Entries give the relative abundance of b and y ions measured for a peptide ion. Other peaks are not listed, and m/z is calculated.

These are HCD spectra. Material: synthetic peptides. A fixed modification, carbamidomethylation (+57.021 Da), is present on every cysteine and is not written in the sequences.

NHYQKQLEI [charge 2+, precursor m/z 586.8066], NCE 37
[132.102,12] y1
[252.109,100] b2
[261.145,5] y2
[400.196,13] b6 2+
[415.172,39] b3
[529.785,6] y8 2+
[543.231,42] b4
[630.382,8] y5
[671.326,14] b5
[799.385,12] b6
[921.504,5] y7

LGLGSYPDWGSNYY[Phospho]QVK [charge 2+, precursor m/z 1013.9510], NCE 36
[147.113,23] y1
[171.113,51] b2
[246.181,18] y2
[284.197,5] b3
[341.218,11] b4
[374.240,28] y3
[617.269,92] y4
[718.798,27] y11 2+
[780.333,69] y5
[800.329,5] y12 2+
[894.376,38] y6
[981.408,48] y7
[1038.429,98] y8
[1224.509,75] y9
[1339.535,28] y10
[1436.588,100] y11

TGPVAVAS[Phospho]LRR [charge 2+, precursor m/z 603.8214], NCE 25
[175.119,28] y1
[256.129,17] b3
[355.198,15] b4
[426.235,33] b5
[426.726,20] y7 2+
[444.304,18] y3
[524.787,100] y9 2+
[525.303,51] b6
[553.298,19] y10 2+
[611.302,24] y4
[682.340,31] y5
[781.408,59] y6
[852.445,48] y7
[951.514,14] y8

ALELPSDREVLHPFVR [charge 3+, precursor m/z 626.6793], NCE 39
[175.119,46] y1
[185.128,62] b2
[259.658,4] y4 2+
[274.187,3] y2
[314.171,20] b3
[421.256,5] y3
[518.309,50] y4
[576.835,30] y9 2+
[655.367,7] y5
[677.865,5] y11 2+
[726.391,100] y12 2+
[768.452,8] y6
[782.933,32] y13 2+
[847.455,43] y14 2+
[852.459,2] b15 2+
[867.520,8] y7
[903.997,4] y15 2+
[996.562,6] y8
[1011.511,2] b9
[1223.663,4] b11

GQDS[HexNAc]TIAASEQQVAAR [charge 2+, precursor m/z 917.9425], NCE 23
[175.119,11] y1
[246.156,13] y2
[301.114,6] b3
[317.193,32] y3
[416.262,9] y4
[544.320,9] y5
[672.379,16] y6
[801.421,16] y7
[888.453,72] y8
[959.490,64] y9
[1030.528,100] y10
[1143.612,28] y11
[1244.659,7] y12

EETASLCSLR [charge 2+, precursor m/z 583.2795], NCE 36
[175.119,16] y1
[259.092,15] b2
[288.203,5] y2
[324.679,1] y5 2+
[360.140,3] b3
[375.235,20] y3
[535.266,55] y4
[648.350,39] y5
[735.382,100] y6
[806.419,43] y7
[907.467,51] y8
[1036.509,2] y9

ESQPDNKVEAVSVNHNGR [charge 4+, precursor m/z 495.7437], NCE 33
[175.119,8] y1
[217.082,2] b2
[232.140,13] y2
[242.125,19] y4 2+
[299.146,27] y5 2+
[346.183,33] y3
[348.680,18] y6 2+
[392.196,67] y7 2+
[441.731,27] y8 2+
[475.252,18] y13 3+
[477.249,40] y9 2+
[483.242,50] y4
[513.594,16] y14 3+
[541.771,41] y10 2+
[545.945,83] y15 3+
[583.611,5] b16 3+
[591.305,28] y11 2+
[597.285,100] y5
[599.291,3] b11 2+
[642.807,3] b12 2+
[655.352,10] y12 2+
[696.354,38] y6
[712.374,11] y13 2+
[749.363,27] b14 2+
[769.887,10] y14 2+
[783.386,99] y7
[818.414,8] y15 2+
[882.454,20] y8
[953.491,15] y9
[1082.534,15] y10
[1181.602,10] y11